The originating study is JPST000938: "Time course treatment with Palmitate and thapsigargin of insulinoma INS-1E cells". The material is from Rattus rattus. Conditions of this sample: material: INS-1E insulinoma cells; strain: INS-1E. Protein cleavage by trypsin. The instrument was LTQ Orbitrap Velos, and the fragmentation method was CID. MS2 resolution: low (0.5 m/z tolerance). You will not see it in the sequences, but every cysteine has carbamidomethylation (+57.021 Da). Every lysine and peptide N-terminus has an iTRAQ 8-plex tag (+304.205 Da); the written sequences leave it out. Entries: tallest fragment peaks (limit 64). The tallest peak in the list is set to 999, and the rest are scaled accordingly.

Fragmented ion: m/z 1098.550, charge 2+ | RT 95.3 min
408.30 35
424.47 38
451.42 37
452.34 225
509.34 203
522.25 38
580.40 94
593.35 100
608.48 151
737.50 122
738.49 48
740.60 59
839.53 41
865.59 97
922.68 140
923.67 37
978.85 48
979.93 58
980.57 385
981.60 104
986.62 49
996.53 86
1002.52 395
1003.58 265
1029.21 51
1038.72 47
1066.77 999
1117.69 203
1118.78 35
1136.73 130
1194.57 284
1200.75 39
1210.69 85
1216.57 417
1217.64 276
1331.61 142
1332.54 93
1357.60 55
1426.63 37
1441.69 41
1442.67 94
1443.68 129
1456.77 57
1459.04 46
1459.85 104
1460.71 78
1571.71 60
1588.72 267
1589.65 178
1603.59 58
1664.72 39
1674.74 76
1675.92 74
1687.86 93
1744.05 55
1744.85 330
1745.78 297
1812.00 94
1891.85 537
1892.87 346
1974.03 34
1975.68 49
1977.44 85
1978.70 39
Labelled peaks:
  1891.85 b14-NH3
  1216.57 y10
  1002.52 y8
  980.57 b6
  1892.87 b14-NH3 isotope
  1744.85 y15
  1745.78 y15 isotope
  1194.57 b8
  1217.64 y10 isotope
  1588.72 y13
  1003.58 y8 isotope
  452.34 b1
  1117.69 y9
  509.34 b2
  1589.65 y13 isotope
  608.48 b3
  1331.61 y11
  737.50 b4
  981.60 b6 isotope
  1459.85 y12
  593.35 y5
  865.59 b5
  1442.67 y12-NH3
  580.40 a3
  1687.86 y14
  1332.54 y11 isotope
  1460.71 y12 isotope
  1674.74 b12
  1675.92 b12 isotope
  1571.71 y13-NH3
  740.60 y6
  1456.77 b10
  1357.60 b9
  738.49 b4 isotope
  1441.69 y12-H2O
  839.53 y7
  522.25 y4
  1118.78 y9 isotope
Proposed peptide: FGVEQDVDM[+31.9898]VFASFIR
Match probability: 90%
Elemental formula: C92[13C]7H150N23[15N]O30S; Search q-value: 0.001